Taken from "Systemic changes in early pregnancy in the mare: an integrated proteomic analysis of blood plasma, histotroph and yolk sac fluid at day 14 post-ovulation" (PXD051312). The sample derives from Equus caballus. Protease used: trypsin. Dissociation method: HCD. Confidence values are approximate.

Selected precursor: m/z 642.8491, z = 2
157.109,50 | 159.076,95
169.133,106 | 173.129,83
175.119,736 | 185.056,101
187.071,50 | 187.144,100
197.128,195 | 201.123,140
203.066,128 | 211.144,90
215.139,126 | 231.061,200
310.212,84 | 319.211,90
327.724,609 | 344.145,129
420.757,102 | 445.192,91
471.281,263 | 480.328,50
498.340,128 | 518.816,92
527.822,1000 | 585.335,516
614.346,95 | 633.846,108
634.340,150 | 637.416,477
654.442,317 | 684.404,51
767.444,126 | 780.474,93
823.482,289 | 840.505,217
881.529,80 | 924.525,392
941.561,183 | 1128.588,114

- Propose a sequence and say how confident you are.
  DDITGEPLIRR
Posterior probability: 0.99

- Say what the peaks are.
  157.109 -> y(1)-H2O, 159.076 -> internal-TG, 175.119 -> y(1), 187.071 -> internal-GE, 187.144 -> internal-IT-CO, 197.128 -> internal-IT-H2O, 203.066 -> a(2), 211.144 -> internal-PL, 215.139 -> internal-IT, 231.061 -> b(2), 319.211 -> y(5)-NH3++, 327.724 -> y(5)++, 344.145 -> b(3), 420.757 -> y(7)++, 445.192 -> b(4), 471.281 -> y(8)++, 480.328 -> internal-PLIR, 518.816 -> y(9)-H2O++, 527.822 -> y(9)++, 585.335 -> y(10)++, 633.846 -> prec-H2O++, 634.340 -> prec-NH3++, 637.416 -> y(5)-NH3, 654.442 -> y(5), 823.482 -> y(7)-NH3, 840.505 -> y(7), 924.525 -> y(8)-NH3, 941.561 -> y(8)

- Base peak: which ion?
  The signal at m/z 527.822 is annotated y(9)++: the last 9 residues (ITGEPLIRR), charge 2+.

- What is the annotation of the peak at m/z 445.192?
  m/z 445.192: b(4), the first 4 residues (DDIT), charge 1+.

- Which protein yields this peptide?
  Adenylate kinase 2, mitochondrial (AK2, F6XJN4), residues 167 to 177.